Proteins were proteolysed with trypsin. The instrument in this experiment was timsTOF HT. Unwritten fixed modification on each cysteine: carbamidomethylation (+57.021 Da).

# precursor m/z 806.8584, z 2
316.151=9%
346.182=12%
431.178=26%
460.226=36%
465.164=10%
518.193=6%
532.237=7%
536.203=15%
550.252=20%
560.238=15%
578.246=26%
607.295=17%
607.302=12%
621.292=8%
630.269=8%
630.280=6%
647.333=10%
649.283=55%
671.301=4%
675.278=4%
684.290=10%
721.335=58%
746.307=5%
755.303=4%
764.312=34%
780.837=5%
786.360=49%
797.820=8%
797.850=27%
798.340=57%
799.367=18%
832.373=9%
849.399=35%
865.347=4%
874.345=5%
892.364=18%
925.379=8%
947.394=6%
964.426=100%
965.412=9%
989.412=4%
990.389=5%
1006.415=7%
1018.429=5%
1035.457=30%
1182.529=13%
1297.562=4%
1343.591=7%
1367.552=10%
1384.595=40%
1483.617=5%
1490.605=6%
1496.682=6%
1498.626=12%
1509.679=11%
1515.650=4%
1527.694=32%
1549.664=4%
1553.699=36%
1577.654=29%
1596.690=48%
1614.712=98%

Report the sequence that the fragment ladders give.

Given a precursor m/z of 806.8584 and a charge of 2+, the neutral mass equals 1611.702 Da.

y series, read from the C-terminus, starting from water plus a proton (19.018):
y? 346.182: +327.164 = residues left unassigned
y? 460.226: +114.044 = N
y? 607.295: +147.069 = F
y? 721.335: +114.040 = N
y? 849.399: +128.064 = Q
y? 964.426: +115.027 = D
y? 1035.457: +71.031 = A
y? 1182.529: +147.072 = F
y? 1297.562: +115.033 = D
y? 1384.595: +87.033 = S
MH+ exceeds the last y ion by 228.11, corresponding to a mass that would fit D + L/I, or E + V

Take a proton (1.007) as the start and read the b series from the N-terminus:
b? 316.151: +315.144 = residues left unassigned
b? 431.178: +115.027 = D
b? 578.246: +147.068 = F
b? 649.283: +71.037 = A
b? 764.312: +115.029 = D
b? 892.364: +128.052 = Q
b? 1006.415: +114.051 = N

So far the sequence reads [gap 228.11]SDFADQNFN[gap 327.164], with masses in place of the unread parts.

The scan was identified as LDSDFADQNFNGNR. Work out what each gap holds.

LD accounts for the 228.11 gap (calc. 228.111).
GNR accounts for the 327.164 gap (calc. 327.166).
The whole peptide comes to 1611.691 Da, against 1611.702 measured.

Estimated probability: 99%
Peaks accounted for:
y8	964.426
y6	721.335
parent-NH3++	798.340
b6	649.283
y12	1384.595
y4	460.226
y7	849.399
b7	764.312
y9	1035.457
parent-H2O++	797.850
b4	431.178
b5	578.246
a5	550.252
b8	892.364
y5	607.295
b5-H2O	560.238
y10	1182.529
y3	346.182
int. DSDF	465.164
y12-NH3++	684.290
y12-NH3	1367.552
b3	316.151
y7-NH3	832.373
a6	621.292
b9	1006.415
y8-NH3	947.394
b7-H2O	746.307
y9-NH3	1018.429
y11	1297.562